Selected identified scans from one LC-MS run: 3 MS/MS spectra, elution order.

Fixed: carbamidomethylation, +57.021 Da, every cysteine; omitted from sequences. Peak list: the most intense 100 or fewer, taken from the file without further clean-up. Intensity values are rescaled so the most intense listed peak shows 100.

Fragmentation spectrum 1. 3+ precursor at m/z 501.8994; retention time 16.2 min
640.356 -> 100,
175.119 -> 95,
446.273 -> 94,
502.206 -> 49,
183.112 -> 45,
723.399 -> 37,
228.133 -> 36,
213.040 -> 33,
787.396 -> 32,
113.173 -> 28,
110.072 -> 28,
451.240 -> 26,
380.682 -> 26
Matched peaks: 175.119 y1 +R, 446.273 y4 +SAI, 640.356 y6 +GH, 787.396 y7 +M(ox), 228.133 b2 +IN, 110.072 immonium H
Best candidate: INGDTDTM(ox)GHSAIR, fairly confident

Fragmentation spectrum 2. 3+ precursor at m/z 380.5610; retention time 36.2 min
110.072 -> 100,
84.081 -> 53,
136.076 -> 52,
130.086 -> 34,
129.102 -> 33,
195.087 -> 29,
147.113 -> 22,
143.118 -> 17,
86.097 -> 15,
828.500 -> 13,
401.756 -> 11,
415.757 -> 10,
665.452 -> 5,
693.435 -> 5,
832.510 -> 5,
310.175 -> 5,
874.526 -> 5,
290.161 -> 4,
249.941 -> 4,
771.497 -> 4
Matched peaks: 147.113 y1 +K, 310.175 y2 +Y, 832.510 y7, 195.087 b2 +HG, 415.757 b8^2, 129.102 y1-H2O, 130.086 y1-NH3, 290.161 b3-H2O, 84.081 immonium K-NH3, 86.097 immonium L/I, 110.072 immonium H, 136.076 immonium Y
Best candidate: HGLGIRPVYK, fairly confident

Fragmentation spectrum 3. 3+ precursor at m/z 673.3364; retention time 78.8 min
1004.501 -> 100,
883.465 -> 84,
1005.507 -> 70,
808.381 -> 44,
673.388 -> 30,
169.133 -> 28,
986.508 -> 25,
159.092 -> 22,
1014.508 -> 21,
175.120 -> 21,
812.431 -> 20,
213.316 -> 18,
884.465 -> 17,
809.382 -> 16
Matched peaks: 175.120 y1 +R, 808.381 y6, 1004.501 y8 +PV, 812.431 b8, 883.465 b9 +A, 1014.508 b10 +M, 986.508 y8-H2O, 809.382 y6 isotope, 884.465 b9 isotope, 1005.507 y8 isotope
Best candidate: LAARGDVEAMPVDEEFLR, fairly confident

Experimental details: The sample derives from Microbacterium sp. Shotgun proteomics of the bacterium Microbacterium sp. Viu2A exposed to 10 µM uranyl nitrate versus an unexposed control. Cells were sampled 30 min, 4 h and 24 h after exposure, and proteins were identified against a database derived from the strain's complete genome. Proteins separated briefly by SDS-PAGE, excised as polyacrylamide bands, trypsin-digested; peptides analysed by nanoLC-MS/MS on a Q Exactive HF with a 180-min gradient. Sample conditions: strain: Viu2A. Peptides were produced with trypsin as the protease. These spectra were measured on Q Exactive HF.